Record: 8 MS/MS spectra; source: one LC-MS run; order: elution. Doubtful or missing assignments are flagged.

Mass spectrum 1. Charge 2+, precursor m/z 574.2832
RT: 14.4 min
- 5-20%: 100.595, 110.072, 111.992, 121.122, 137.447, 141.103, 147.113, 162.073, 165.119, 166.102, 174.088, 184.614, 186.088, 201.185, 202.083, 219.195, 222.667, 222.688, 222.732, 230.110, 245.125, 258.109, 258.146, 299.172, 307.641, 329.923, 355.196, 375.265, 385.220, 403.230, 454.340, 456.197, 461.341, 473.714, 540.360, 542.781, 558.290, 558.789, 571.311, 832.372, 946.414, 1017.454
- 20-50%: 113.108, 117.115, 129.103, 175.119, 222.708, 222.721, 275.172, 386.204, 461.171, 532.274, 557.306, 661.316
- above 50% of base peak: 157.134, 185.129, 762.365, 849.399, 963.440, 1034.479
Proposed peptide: LANSTEEQQK (0.99)
Chemical formula: C46H78N14O20; Protein's organism: Homo sapiens; Order not fixed by the main ion series: none
What each peak is: 129.103 (y1-H2O+); 147.113 (y1+); 157.134 (a2+); 174.088 (int. NS-CO); 185.129 (b2+); 186.088 (int. AN); 202.083 (int. NS); 258.109 (int. EQ); 258.146 (y2-NH3+); 275.172 (y2+); 299.172 (b3+); 385.220 (y3-H2O+); 386.204 (b4+); 403.230 (y3+); 473.714 (y8-NH3++); 532.274 (y4+); 661.316 (y5+); 762.365 (y6+); 832.372 (y7-NH3+); 849.399 (y7+); 946.414 (y8-NH3+); 963.440 (y8+); 1017.454 (y9-NH3+); 1034.479 (y9+)

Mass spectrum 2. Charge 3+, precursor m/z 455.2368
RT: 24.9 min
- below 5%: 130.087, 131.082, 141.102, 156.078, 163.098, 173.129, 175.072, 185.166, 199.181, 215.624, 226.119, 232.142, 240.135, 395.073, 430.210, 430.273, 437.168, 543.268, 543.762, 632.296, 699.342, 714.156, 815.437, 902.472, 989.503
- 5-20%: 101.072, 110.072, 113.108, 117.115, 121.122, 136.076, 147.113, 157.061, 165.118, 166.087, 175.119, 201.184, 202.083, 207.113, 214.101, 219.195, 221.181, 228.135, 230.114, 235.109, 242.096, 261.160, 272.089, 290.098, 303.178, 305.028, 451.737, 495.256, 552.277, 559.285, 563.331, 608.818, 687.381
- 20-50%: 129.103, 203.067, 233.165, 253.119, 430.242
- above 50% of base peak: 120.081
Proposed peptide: FLNSSQKEPTGR (0.99)
Chemical formula: C58H94N18O20; Protein's organism: Homo sapiens; Order not fixed by the main ion series: P9-T10
What each peak is: 101.072 (imm Q); 120.081 (imm F); 157.061 (int. SS-H2O); 175.072 (int. SS); 175.119 (y1+); 202.083 (int. NS); 207.113 (y4-NH3++); 215.624 (y4++); 228.135 (int. LN); 232.142 (y2+); 233.165 (a2+); 261.160 (b2+); 430.242 (y4+); 451.737 (y8++); 495.256 (y9++); 543.268 (y10-H2O++); 543.762 (y10-NH3++); 552.277 (y10++); 559.285 (y5+); 608.818 (y11++); 687.381 (y6+); 815.437 (y7+); 902.472 (y8+); 989.503 (y9+)

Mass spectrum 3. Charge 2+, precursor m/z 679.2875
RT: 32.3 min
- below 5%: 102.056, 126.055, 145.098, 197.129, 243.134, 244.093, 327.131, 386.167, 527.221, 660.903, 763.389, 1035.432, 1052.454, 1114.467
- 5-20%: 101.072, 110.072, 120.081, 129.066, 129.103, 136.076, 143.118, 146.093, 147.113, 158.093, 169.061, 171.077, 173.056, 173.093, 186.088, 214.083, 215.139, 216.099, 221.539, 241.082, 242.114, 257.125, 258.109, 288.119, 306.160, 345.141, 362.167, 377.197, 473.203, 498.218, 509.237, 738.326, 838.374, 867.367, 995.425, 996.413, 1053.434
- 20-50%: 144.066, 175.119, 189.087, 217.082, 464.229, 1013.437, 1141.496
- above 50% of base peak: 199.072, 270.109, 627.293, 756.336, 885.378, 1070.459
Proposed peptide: DTAGQEEYSAMR (0.99)
Chemical formula: C54H84N16O23S; Order not fixed by the main ion series: D1-T2
What each peak is: 101.072 (imm Q); 102.056 (imm E); 129.066 (int. AG); 136.076 (imm Y); 145.098 (int. TA-CO); 158.093 (y1-NH3+); 173.093 (int. TA); 175.119 (y1+); 186.088 (int. GQ); 189.087 (a2+); 199.072 (b2-H2O+); 217.082 (b2+); 257.125 (int. AGQ); 258.109 (int. QE); 270.109 (b3-H2O+); 288.119 (b3+); 306.160 (y2+); 327.131 (b4-H2O+); 345.141 (b4+); 377.197 (y3+); 386.167 (int. AGQE); 464.229 (y4+); 473.203 (b5+); 498.218 (y8-H2O++); 527.221 (y9-NH3++); 627.293 (y5+); 738.326 (y6-H2O+); 756.336 (y6+); 867.367 (y7-H2O+); 885.378 (y7+); 995.425 (y8-H2O+); 996.413 (y8-NH3+); 1013.437 (y8+); 1052.454 (y9-H2O+); 1053.434 (y9-NH3+); 1070.459 (y9+); 1141.496 (y10+)

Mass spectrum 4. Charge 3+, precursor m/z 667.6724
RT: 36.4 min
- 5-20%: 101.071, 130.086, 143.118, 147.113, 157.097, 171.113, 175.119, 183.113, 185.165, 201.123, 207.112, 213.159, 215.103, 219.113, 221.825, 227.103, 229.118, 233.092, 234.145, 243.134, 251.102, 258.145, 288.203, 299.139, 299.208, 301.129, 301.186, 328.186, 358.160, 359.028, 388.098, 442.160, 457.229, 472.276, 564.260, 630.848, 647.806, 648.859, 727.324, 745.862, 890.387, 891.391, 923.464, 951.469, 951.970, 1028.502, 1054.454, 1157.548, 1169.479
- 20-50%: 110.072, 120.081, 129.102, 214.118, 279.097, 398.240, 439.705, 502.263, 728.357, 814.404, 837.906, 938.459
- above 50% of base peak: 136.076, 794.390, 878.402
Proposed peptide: VGGLSPPVHEATQPEPTER (0.99)
Chemical formula: C86H137N25O30; Protein's organism: Homo sapiens; Order not fixed by the main ion series: P7-V8, A11-Q13, P14-E15, P16-E18
What each peak is: 101.071 (imm Q); 110.072 (imm H); 129.102 (a2+); 157.097 (b2+); 175.119 (y1+); 214.118 (b3+); 258.145 (int. GLS); 502.263 (y4+); 647.806 (y11++); 728.357 (y6+); 745.862 (y13++); 794.390 (y14++); 837.906 (y15++); 951.469 (y18++); 951.970 (y18++ M+1); 1028.502 (y9+); 1157.548 (y10+)

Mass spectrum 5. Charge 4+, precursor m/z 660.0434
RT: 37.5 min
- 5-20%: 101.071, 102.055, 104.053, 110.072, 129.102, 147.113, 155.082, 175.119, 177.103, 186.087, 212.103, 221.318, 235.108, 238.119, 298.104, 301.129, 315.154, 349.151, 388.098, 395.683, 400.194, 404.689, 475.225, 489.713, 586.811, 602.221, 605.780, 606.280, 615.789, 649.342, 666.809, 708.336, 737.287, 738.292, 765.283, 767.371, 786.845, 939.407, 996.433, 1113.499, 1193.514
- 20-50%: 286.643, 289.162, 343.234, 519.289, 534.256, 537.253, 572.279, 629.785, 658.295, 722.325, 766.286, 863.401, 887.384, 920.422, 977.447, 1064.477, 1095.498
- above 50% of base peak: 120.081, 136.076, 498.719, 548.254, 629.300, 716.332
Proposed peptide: RQDHPSSMGVYGQESGGFSGPGENR as its M+1 isotope (0.90)
Chemical formula: C108H162N36O40S; Protein's organism: Homo sapiens; Order not fixed by the main ion series: R1-D3, P5-S7, G22-E23
What each peak is: 101.071 (imm Q); 102.055 (imm E); 104.053 (imm M); 110.072 (imm H); 120.081 (imm F); 136.076 (imm Y); 155.082 (int. GP); 175.119 (y1+); 186.087 (int. GQ); 212.103 (int. GPG); 235.108 (int. FS); 238.119 (y4++); 286.643 (y5++); 289.162 (y2+); 315.154 (y6++); 349.151 (int. YGQ); 395.683 (b7-H2O++); 400.194 (b3+); 404.689 (b7++); 475.225 (y4+); 489.713 (b9-H2O++); 498.719 (b9++); 537.253 (b4+); 548.254 (b10++); 572.279 (y5+); 629.300 (y6+); 629.785 (b11++); 658.295 (b12++); 716.332 (y7+); 722.325 (b13++); 786.845 (b14++); 863.401 (y8+); 887.384 (b17++); 920.422 (y9+); 939.407 (b8+); 977.447 (y10+); 996.433 (b9+); 1064.477 (y11+); 1095.498 (b10+); 1193.514 (y12+)

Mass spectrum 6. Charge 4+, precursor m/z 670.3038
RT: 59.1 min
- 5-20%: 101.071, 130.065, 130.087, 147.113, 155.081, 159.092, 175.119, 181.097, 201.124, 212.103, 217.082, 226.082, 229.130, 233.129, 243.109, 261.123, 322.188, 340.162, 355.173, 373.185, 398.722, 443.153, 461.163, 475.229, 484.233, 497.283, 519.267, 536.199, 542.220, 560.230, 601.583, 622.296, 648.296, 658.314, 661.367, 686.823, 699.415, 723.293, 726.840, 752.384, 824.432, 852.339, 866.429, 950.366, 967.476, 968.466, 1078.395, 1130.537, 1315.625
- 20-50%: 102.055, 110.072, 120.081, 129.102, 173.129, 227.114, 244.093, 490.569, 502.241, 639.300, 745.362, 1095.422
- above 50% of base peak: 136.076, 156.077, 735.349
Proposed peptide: SGNSDVYENEIPGGQYTNLHFQAH as its M+1 isotope (0.90)
Chemical formula: C116H165N33O41; Protein's organism: Homo sapiens; Order not fixed by the main ion series: G2-D5, N9-E10, G14-Q15
What each peak is: 101.071 (imm Q); 102.055 (imm E); 110.072 (imm H); 120.081 (imm F); 136.076 (imm Y); 155.081 (int. PG); 156.077 (y1+); 212.103 (int. PGG); 226.082 (int. EN-H2O); 227.114 (y2+); 243.109 (y4-NH3++); 244.093 (int. EN); 340.162 (int. PGGQ); 355.173 (y3+); 443.153 (b5-H2O+); 461.163 (b5+); 484.233 (y4-H2O+); 490.569 (y13+++); 502.241 (y4+); 536.199 (int. YENE); 542.220 (b6-H2O+); 560.230 (b6+); 639.300 (y5+); 648.296 (y23++++); 658.314 (y11++); 686.823 (y12++); 723.293 (b7+); 726.840 (y13-NH3++); 735.349 (y13++); 752.384 (y6+); 852.339 (b8+); 866.429 (y7+); 967.476 (y8+); 1078.395 (b10-NH3+); 1095.422 (b10+); 1130.537 (y9+); 1315.625 (y11+)

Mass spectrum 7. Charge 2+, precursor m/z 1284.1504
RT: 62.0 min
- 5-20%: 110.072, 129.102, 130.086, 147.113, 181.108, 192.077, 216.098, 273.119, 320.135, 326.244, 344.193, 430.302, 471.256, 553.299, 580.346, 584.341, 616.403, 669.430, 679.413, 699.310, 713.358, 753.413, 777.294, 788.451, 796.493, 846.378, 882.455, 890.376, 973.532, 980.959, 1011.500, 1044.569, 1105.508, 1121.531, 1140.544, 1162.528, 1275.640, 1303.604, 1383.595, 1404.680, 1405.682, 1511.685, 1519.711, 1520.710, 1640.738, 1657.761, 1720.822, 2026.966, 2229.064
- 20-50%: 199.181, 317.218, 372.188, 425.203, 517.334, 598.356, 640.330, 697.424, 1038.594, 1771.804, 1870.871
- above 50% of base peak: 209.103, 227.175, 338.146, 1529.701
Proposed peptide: LLVSQGVVNQPEYEEEISKYDK (0.99)
Chemical formula: C114H179N27O40; Protein's organism: Homo sapiens; Order not fixed by the main ion series: S4-Q5, P11-E12, Y20-D21
What each peak is: 129.102 (y1-H2O+); 130.086 (y1-NH3+); 147.113 (y1+); 199.181 (a2+); 216.098 (int. SQ); 227.175 (b2+); 273.119 (int. SQG); 326.244 (b3+); 372.188 (int. VSQG); 425.203 (y3+); 553.299 (y4+); 580.346 (b6-H2O+); 598.356 (b6+); 640.330 (y5+); 669.430 (a7+); 679.413 (b7-H2O+); 697.424 (b7+); 753.413 (y6+); 777.294 (int. PEYEEE); 796.493 (b8+); 882.455 (y7+); 1011.500 (y8+); 1038.594 (b10+); 1121.531 (y19++); 1140.544 (y9+); 1275.640 (precursor-NH3++); 1303.604 (y10+); 1511.685 (y12-H2O+); 1529.701 (y12+); 1640.738 (y13-NH3+); 1657.761 (y13+); 1771.804 (y14+); 1870.871 (y15+); 2026.966 (y17+)

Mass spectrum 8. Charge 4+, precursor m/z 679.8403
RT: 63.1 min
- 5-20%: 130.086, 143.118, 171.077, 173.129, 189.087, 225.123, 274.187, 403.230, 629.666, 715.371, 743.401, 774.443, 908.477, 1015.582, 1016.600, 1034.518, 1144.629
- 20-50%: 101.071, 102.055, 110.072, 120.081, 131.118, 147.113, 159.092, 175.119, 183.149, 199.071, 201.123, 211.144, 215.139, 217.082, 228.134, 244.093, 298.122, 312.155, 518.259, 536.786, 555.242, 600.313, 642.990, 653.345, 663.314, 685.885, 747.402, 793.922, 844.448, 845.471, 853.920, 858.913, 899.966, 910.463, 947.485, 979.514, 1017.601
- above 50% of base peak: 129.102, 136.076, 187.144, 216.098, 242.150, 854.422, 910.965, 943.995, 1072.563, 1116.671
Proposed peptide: Q[Deamidated]SINEWAAQTTDGKLPEVTKDVER (0.80); alternatively QSIN[Deamidated]EWAAQTTDGKLPEVTKDVER (0.20)
Protein's organism: Homo sapiens
What each peak is (top candidate): 101.071 (imm Q); 102.055 (a1+); 159.092 (imm W); 175.119 (y1+); 189.087 (a2+); 199.071 (b2-H2O+); 217.082 (b2+); 312.155 (b3-H2O+); 403.230 (y3+); 518.259 (y4+); 536.786 (y9++); 555.242 (b5-H2O+); 629.666 (y17+++); 653.345 (y18+++); 685.885 (y12++); 715.371 (y19+++); 743.401 (y13++); 747.402 (y6+); 793.922 (y14++); 844.448 (y15++); 899.966 (y16-NH3++); 908.477 (y16++); 943.995 (y17++); 979.514 (y18++); 1072.563 (y9+)

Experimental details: In terms of species, the sample is from Homo sapiens. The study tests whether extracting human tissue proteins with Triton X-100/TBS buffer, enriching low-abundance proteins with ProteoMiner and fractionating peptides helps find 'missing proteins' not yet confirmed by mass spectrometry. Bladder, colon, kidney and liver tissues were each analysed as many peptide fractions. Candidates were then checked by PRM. The sample: material: kidney tissue; method: LC-MS/MS, Q Exactive HF. Fragmentation type: HCD.